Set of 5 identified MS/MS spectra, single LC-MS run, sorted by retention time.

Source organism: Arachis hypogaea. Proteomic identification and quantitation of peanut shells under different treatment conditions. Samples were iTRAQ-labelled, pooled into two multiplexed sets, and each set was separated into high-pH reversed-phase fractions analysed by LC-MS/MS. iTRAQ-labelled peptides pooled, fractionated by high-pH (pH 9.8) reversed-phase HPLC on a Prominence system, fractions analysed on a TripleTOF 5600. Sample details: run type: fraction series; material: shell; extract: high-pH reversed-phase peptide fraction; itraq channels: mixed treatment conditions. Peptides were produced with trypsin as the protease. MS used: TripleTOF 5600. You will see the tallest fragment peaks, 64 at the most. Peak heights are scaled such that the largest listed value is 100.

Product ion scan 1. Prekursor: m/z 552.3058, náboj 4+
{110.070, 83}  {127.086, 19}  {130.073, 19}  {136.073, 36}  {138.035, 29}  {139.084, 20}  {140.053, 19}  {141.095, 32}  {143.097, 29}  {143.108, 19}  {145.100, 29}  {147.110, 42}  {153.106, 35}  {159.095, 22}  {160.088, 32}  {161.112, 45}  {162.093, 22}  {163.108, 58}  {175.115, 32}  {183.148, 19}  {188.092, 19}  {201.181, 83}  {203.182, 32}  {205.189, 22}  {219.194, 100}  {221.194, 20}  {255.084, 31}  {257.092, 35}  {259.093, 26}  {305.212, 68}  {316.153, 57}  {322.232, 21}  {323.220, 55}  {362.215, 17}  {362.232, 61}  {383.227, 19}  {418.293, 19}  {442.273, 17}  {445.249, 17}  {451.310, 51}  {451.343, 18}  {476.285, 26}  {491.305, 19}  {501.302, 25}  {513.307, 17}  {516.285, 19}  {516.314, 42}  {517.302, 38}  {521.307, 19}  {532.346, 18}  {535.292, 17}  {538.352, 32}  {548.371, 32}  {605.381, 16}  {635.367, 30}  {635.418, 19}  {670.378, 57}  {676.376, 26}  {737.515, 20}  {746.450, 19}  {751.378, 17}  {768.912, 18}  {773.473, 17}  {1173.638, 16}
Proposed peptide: (itraq8)-GPGPGPGPLPSHSEPSK(itraq8)
Assignment confidence: 90%
Assigned peaks:
{110.070, 83}(immonium H)  {127.086, 19}(unknown)  {130.073, 19}(unknown)  {136.073, 36}(unknown)  {138.035, 29}(unknown)  {139.084, 20}(unknown)  {140.053, 19}(unknown)  {141.095, 32}(unknown)  {143.097, 29}(unknown)  {143.108, 19}(unknown)  {145.100, 29}(unknown)  {147.110, 42}(unknown)  {153.106, 35}(unknown)  {159.095, 22}(unknown)  {160.088, 32}(unknown)  {161.112, 45}(unknown)  {162.093, 22}(unknown)  {163.108, 58}(unknown)  {175.115, 32}(unknown)  {183.148, 19}(unknown)  {188.092, 19}(unknown)  {201.181, 83}(unknown)  {203.182, 32}(unknown)  {205.189, 22}(unknown)  {219.194, 100}(unknown)  {221.194, 20}(unknown)  {255.084, 31}(unknown)  {257.092, 35}(unknown)  {259.093, 26}(unknown)  {305.212, 68}(cleaved tag)  {316.153, 57}(unknown)  {322.232, 21}(unknown)  {323.220, 55}(unknown)  {362.215, 17}(unknown)  {362.232, 61}(b1)  {383.227, 19}(unknown)  {418.293, 19}(unknown)  {442.273, 17}(unknown)  {445.249, 17}(unknown)  {451.310, 51}(y1)  {451.343, 18}(unknown)  {476.285, 26}(unknown)  {491.305, 19}(unknown)  {501.302, 25}(unknown)  {513.307, 17}(unknown)  {516.285, 19}(unknown)  {516.314, 42}(b3)  {517.302, 38}(unknown)  {521.307, 19}(unknown)  {532.346, 18}(unknown)  {535.292, 17}(unknown)  {538.352, 32}(y2)  {548.371, 32}(unknown)  {605.381, 16}(unknown)  {635.367, 30}(unknown)  {635.418, 19}(unknown)  {670.378, 57}(b5)  {676.376, 26}(unknown)  {737.515, 20}(unknown)  {746.450, 19}(y4-H2O)  {751.378, 17}(unknown)  {768.912, 18}(y12^2+)  {773.473, 17}(unknown)  {1173.638, 16}(unknown)

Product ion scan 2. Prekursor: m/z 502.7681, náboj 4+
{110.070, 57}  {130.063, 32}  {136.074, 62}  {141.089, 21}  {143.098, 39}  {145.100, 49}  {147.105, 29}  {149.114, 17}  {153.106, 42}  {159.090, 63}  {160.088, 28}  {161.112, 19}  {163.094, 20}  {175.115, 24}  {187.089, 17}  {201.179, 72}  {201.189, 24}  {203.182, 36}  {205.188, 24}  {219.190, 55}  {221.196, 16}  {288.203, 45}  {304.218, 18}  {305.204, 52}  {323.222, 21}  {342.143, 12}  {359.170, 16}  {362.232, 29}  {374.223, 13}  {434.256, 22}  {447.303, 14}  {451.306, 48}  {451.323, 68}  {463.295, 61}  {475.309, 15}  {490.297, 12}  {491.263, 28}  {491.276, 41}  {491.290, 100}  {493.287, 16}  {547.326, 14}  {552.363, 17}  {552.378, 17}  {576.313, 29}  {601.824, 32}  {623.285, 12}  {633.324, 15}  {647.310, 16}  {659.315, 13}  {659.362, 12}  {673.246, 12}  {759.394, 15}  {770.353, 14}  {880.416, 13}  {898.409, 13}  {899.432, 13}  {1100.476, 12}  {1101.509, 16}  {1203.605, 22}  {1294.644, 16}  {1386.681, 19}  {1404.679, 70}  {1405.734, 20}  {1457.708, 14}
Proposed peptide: (itraq8)-WISDSRDEYTK(itraq8)
Assignment confidence: 99%
Assigned peaks:
{110.070, 57}(unknown)  {130.063, 32}(unknown)  {136.074, 62}(immonium Y)  {141.089, 21}(unknown)  {143.098, 39}(unknown)  {145.100, 49}(unknown)  {147.105, 29}(unknown)  {149.114, 17}(unknown)  {153.106, 42}(unknown)  {159.090, 63}(immonium W)  {160.088, 28}(unknown)  {161.112, 19}(unknown)  {163.094, 20}(unknown)  {175.115, 24}(unknown)  {187.089, 17}(unknown)  {201.179, 72}(unknown)  {201.189, 24}(unknown)  {203.182, 36}(unknown)  {205.188, 24}(unknown)  {219.190, 55}(unknown)  {221.196, 16}(unknown)  {288.203, 45}(unknown)  {304.218, 18}(unknown)  {305.204, 52}(unknown)  {323.222, 21}(unknown)  {342.143, 12}(unknown)  {359.170, 16}(unknown)  {362.232, 29}(unknown)  {374.223, 13}(unknown)  {434.256, 22}(unknown)  {447.303, 14}(unknown)  {451.306, 48}(unknown)  {451.323, 68}(y1)  {463.295, 61}(a1)  {475.309, 15}(unknown)  {490.297, 12}(unknown)  {491.263, 28}(unknown)  {491.276, 41}(unknown)  {491.290, 100}(b1)  {493.287, 16}(unknown)  {547.326, 14}(unknown)  {552.363, 17}(y2)  {552.378, 17}(unknown)  {576.313, 29}(unknown)  {601.824, 32}(y7^2+)  {623.285, 12}(unknown)  {633.324, 15}(unknown)  {647.310, 16}(b8^2+)  {659.315, 13}(unknown)  {659.362, 12}(unknown)  {673.246, 12}(unknown)  {759.394, 15}(y10^2+)  {770.353, 14}(unknown)  {880.416, 13}(unknown)  {898.409, 13}(unknown)  {899.432, 13}(unknown)  {1100.476, 12}(unknown)  {1101.509, 16}(unknown)  {1203.605, 22}(unknown)  {1294.644, 16}(unknown)  {1386.681, 19}(y9-H2O)  {1404.679, 70}(y9)  {1405.734, 20}(unknown)  {1457.708, 14}(unknown)

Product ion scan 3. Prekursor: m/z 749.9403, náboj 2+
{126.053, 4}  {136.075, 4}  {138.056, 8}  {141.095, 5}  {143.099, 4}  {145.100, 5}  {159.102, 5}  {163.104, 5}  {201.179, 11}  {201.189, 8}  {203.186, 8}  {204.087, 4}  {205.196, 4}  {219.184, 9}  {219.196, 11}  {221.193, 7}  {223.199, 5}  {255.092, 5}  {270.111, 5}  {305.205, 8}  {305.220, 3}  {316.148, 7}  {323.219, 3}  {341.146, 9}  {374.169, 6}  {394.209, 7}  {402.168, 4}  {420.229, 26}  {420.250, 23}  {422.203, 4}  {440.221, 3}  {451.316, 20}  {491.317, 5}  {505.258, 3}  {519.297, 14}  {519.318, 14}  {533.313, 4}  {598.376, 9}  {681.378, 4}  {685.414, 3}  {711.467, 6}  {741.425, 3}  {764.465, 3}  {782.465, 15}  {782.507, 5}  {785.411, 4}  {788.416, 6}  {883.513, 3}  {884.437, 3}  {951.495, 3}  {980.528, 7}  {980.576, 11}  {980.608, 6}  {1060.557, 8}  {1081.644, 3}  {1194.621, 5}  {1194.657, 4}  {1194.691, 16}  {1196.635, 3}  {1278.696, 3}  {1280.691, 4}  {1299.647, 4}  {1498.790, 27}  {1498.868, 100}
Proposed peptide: (itraq8)-DVPGDIFK(itraq8)
Assignment confidence: 90%
Assigned peaks:
{126.053, 4}(unknown)  {136.075, 4}(unknown)  {138.056, 8}(unknown)  {141.095, 5}(unknown)  {143.099, 4}(unknown)  {145.100, 5}(unknown)  {159.102, 5}(unknown)  {163.104, 5}(unknown)  {201.179, 11}(unknown)  {201.189, 8}(unknown)  {203.186, 8}(unknown)  {204.087, 4}(unknown)  {205.196, 4}(unknown)  {219.184, 9}(unknown)  {219.196, 11}(unknown)  {221.193, 7}(unknown)  {223.199, 5}(unknown)  {255.092, 5}(unknown)  {270.111, 5}(unknown)  {305.205, 8}(unknown)  {305.220, 3}(unknown)  {316.148, 7}(unknown)  {323.219, 3}(unknown)  {341.146, 9}(unknown)  {374.169, 6}(unknown)  {394.209, 7}(unknown)  {402.168, 4}(unknown)  {420.229, 26}(unknown)  {420.250, 23}(unknown)  {422.203, 4}(unknown)  {440.221, 3}(unknown)  {451.316, 20}(y1)  {491.317, 5}(a2)  {505.258, 3}(unknown)  {519.297, 14}(unknown)  {519.318, 14}(b2)  {533.313, 4}(unknown)  {598.376, 9}(y2)  {681.378, 4}(unknown)  {685.414, 3}(unknown)  {711.467, 6}(y3)  {741.425, 3}(prec-NH3^2+)  {764.465, 3}(unknown)  {782.465, 15}(unknown)  {782.507, 5}(unknown)  {785.411, 4}(unknown)  {788.416, 6}(b5)  {883.513, 3}(y5)  {884.437, 3}(unknown)  {951.495, 3}(unknown)  {980.528, 7}(unknown)  {980.576, 11}(y6)  {980.608, 6}(unknown)  {1060.557, 8}(unknown)  {1081.644, 3}(unknown)  {1194.621, 5}(unknown)  {1194.657, 4}(unknown)  {1194.691, 16}(unknown)  {1196.635, 3}(unknown)  {1278.696, 3}(unknown)  {1280.691, 4}(unknown)  {1299.647, 4}(unknown)  {1498.790, 27}(unknown)  {1498.868, 100}(prec)

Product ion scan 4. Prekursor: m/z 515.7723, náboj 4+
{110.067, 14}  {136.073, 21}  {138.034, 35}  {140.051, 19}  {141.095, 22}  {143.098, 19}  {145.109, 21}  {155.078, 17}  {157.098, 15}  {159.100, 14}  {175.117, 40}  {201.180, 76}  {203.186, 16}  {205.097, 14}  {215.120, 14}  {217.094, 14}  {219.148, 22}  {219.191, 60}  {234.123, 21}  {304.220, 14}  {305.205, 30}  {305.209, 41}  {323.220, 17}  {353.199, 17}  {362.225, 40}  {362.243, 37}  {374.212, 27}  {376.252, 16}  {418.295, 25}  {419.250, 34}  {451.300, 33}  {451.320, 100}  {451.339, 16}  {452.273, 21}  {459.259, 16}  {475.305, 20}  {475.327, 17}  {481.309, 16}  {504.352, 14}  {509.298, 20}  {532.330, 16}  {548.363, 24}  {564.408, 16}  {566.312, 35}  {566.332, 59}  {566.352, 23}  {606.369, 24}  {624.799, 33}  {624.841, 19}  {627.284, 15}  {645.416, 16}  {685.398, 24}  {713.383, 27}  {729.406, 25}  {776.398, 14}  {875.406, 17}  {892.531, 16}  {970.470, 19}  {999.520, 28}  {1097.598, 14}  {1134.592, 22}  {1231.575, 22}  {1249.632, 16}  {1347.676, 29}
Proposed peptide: (itraq8)-GFGFVNFVNREDAQR
Assignment confidence: 90%
Assigned peaks:
{110.067, 14}(unknown)  {136.073, 21}(unknown)  {138.034, 35}(unknown)  {140.051, 19}(unknown)  {141.095, 22}(unknown)  {143.098, 19}(unknown)  {145.109, 21}(unknown)  {155.078, 17}(unknown)  {157.098, 15}(unknown)  {159.100, 14}(unknown)  {175.117, 40}(y1)  {201.180, 76}(unknown)  {203.186, 16}(unknown)  {205.097, 14}(unknown)  {215.120, 14}(unknown)  {217.094, 14}(unknown)  {219.148, 22}(unknown)  {219.191, 60}(unknown)  {234.123, 21}(unknown)  {304.220, 14}(unknown)  {305.205, 30}(unknown)  {305.209, 41}(cleaved tag)  {323.220, 17}(unknown)  {353.199, 17}(unknown)  {362.225, 40}(b1)  {362.243, 37}(unknown)  {374.212, 27}(y3)  {376.252, 16}(unknown)  {418.295, 25}(unknown)  {419.250, 34}(unknown)  {451.300, 33}(unknown)  {451.320, 100}(unknown)  {451.339, 16}(unknown)  {452.273, 21}(unknown)  {459.259, 16}(unknown)  {475.305, 20}(unknown)  {475.327, 17}(unknown)  {481.309, 16}(a2)  {504.352, 14}(unknown)  {509.298, 20}(b2)  {532.330, 16}(unknown)  {548.363, 24}(unknown)  {564.408, 16}(unknown)  {566.312, 35}(unknown)  {566.332, 59}(b3)  {566.352, 23}(unknown)  {606.369, 24}(unknown)  {624.799, 33}(y10^2+)  {624.841, 19}(unknown)  {627.284, 15}(unknown)  {645.416, 16}(unknown)  {685.398, 24}(unknown)  {713.383, 27}(b4)  {729.406, 25}(unknown)  {776.398, 14}(y13^2+)  {875.406, 17}(unknown)  {892.531, 16}(unknown)  {970.470, 19}(y8-NH3)  {999.520, 28}(unknown)  {1097.598, 14}(unknown)  {1134.592, 22}(unknown)  {1231.575, 22}(y10-NH3)  {1249.632, 16}(unknown)  {1347.676, 29}(y11)

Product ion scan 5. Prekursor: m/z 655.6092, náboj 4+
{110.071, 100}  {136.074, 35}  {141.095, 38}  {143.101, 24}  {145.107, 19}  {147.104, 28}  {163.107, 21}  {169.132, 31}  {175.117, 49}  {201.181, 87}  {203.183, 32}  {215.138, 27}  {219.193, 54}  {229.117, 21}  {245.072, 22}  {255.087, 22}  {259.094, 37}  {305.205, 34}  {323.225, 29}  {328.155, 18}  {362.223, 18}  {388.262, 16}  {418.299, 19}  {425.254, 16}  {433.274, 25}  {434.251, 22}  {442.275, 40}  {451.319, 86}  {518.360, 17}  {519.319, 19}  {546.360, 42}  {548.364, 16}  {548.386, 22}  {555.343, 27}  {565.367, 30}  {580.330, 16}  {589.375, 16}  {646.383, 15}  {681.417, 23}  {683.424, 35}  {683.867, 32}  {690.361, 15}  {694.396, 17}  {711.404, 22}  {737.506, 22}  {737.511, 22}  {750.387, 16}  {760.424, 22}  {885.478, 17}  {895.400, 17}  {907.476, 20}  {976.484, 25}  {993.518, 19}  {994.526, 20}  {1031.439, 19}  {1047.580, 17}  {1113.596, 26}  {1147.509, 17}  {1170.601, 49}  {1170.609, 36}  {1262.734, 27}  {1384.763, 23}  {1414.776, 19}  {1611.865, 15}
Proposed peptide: (itraq8)-HLENSLDGLTIDEALENK(itraq8)
Assignment confidence: 90%
Assigned peaks:
{110.071, 100}(immonium H)  {136.074, 35}(unknown)  {141.095, 38}(unknown)  {143.101, 24}(unknown)  {145.107, 19}(unknown)  {147.104, 28}(unknown)  {163.107, 21}(unknown)  {169.132, 31}(unknown)  {175.117, 49}(unknown)  {201.181, 87}(unknown)  {203.183, 32}(unknown)  {215.138, 27}(unknown)  {219.193, 54}(unknown)  {229.117, 21}(unknown)  {245.072, 22}(unknown)  {255.087, 22}(unknown)  {259.094, 37}(unknown)  {305.205, 34}(unknown)  {323.225, 29}(unknown)  {328.155, 18}(unknown)  {362.223, 18}(unknown)  {388.262, 16}(unknown)  {418.299, 19}(unknown)  {425.254, 16}(unknown)  {433.274, 25}(unknown)  {434.251, 22}(unknown)  {442.275, 40}(b1)  {451.319, 86}(y1)  {518.360, 17}(unknown)  {519.319, 19}(unknown)  {546.360, 42}(unknown)  {548.364, 16}(unknown)  {548.386, 22}(unknown)  {555.343, 27}(unknown)  {565.367, 30}(y2)  {580.330, 16}(unknown)  {589.375, 16}(unknown)  {646.383, 15}(unknown)  {681.417, 23}(unknown)  {683.424, 35}(unknown)  {683.867, 32}(b10-H2O^2+)  {690.361, 15}(unknown)  {694.396, 17}(y3)  {711.404, 22}(unknown)  {737.506, 22}(unknown)  {737.511, 22}(unknown)  {750.387, 16}(unknown)  {760.424, 22}(unknown)  {885.478, 17}(b5)  {895.400, 17}(unknown)  {907.476, 20}(unknown)  {976.484, 25}(unknown)  {993.518, 19}(unknown)  {994.526, 20}(unknown)  {1031.439, 19}(unknown)  {1047.580, 17}(unknown)  {1113.596, 26}(b7)  {1147.509, 17}(unknown)  {1170.601, 49}(unknown)  {1170.609, 36}(b8)  {1262.734, 27}(unknown)  {1384.763, 23}(b10)  {1414.776, 19}(unknown)  {1611.865, 15}(unknown)